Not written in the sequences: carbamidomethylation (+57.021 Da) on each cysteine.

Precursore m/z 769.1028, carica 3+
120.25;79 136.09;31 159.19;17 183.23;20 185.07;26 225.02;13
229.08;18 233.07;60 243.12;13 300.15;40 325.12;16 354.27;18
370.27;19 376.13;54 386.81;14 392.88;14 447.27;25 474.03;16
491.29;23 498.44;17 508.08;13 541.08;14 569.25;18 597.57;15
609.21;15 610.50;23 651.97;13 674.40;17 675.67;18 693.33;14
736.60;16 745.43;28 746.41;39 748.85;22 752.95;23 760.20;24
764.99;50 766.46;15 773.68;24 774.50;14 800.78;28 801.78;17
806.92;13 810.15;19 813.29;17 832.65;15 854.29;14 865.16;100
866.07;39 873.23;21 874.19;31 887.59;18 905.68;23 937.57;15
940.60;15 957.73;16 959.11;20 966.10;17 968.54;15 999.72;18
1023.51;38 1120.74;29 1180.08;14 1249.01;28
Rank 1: FIDALQQIQGAYAIVALTNKK (confidence 99%)
Calculated mass: 2304.2842 Da | Cleavages seen: 9 of 20 | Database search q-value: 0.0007 | Protein: Amidophosphoribosyltransferase (purF, A0A1S1P706) | Protein's organism: Methylorubrum extorquens
Peak labels: 674.40: y6, 773.68: y7, 957.73: y9, 1120.74: y10, 745.43: y14^2+, 1023.51: y19^2+, 376.13: b3, 447.27: b4, 959.11: b18^2+, 940.60: y9-17, 243.12: b2-18, 233.07: a2, 120.25: imm F, 136.09: imm Y, 774.50: y7 13C

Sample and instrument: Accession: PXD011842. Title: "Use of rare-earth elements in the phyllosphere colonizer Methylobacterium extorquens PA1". The origin of the sample is Methylorubrum extorquens PA1. The proteins were cleaved with trypsin. Peptides were fragmented with HCD and the spectra were recorded on Orbitrap Fusion. Fragment masses are of low resolution, good to about 0.5 m/z.